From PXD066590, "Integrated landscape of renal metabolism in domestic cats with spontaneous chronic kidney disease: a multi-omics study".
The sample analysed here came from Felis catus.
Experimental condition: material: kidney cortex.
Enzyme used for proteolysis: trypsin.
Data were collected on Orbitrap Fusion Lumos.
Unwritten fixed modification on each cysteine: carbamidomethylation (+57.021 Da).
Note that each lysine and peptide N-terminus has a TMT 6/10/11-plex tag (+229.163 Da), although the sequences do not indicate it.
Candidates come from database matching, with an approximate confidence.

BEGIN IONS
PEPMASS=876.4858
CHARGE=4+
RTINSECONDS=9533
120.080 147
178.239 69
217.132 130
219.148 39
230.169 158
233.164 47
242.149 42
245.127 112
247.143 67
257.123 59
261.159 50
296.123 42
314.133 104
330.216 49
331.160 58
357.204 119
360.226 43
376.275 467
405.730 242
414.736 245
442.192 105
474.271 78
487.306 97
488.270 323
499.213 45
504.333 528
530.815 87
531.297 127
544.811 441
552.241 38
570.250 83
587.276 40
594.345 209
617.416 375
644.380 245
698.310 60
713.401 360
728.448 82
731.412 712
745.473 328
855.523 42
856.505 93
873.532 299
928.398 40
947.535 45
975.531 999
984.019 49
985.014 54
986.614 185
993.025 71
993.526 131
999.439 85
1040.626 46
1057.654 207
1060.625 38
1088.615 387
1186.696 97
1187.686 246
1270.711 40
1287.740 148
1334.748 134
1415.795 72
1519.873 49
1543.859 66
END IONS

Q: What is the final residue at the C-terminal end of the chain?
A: Lysine, symbol K.

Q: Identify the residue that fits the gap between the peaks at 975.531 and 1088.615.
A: The step is 113.084; leucine or isoleucine (L/I) has residue mass 113.084 and matches it.

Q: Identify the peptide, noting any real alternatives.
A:
1. TAELSPFIVFIAPTDQGAQTEALQQLQK, very strong

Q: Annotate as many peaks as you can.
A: imm. F at 120.08, internal-PF-CO at 217.13, internal-VF-CO at 219.15, intact tag at 230.17, internal-FI-CO at 233.16, internal-LQ at 242.15, internal-PF at 245.13, internal-VF at 247.14, internal-QQ at 257.12, internal-FI at 261.16, internal-PTD-H2O at 296.12, internal-PTD at 314.13, internal-FIV at 360.23, y(1) at 376.28, internal-PTDQ at 442.19, y(2)-NH3 at 487.31, internal-PTDQG at 499.21, y(2) at 504.33, b(3) at 531.30, internal-PTDQGA at 570.25, y(3) at 617.42, b(4) at 644.38, b(5)-H2O at 713.40, y(4)-NH3 at 728.45, b(5) at 731.41, y(4) at 745.47, y(5)-NH3 at 856.51, y(5) at 873.53, a(7) at 947.54, b(7) at 975.53, y(16)-H2O 2+ at 984.02, y(6) at 986.61, y(16) 2+ at 993.03, y(16) 2+ M+1 at 993.53, y(7)-NH3 at 1040.63, y(7) at 1057.65, a(8) at 1060.63, b(8) at 1088.62, y(8) at 1186.70, b(9) at 1187.69, y(9)-NH3 at 1270.71, y(9) at 1287.74, b(10) at 1334.75, y(10) at 1415.80, y(12) at 1543.86

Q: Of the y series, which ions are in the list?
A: y1, y2, y3, y4, y5, y6, y7, y8, y9, y10, y12 and y16.

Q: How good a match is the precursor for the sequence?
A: From the calculated m/z, 876.4854, an error of +0.5 ppm follows.

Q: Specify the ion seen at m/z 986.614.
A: m/z 986.614 is labelled y(6), which refers to the last 6 residues (LQQLQK), charge 1+.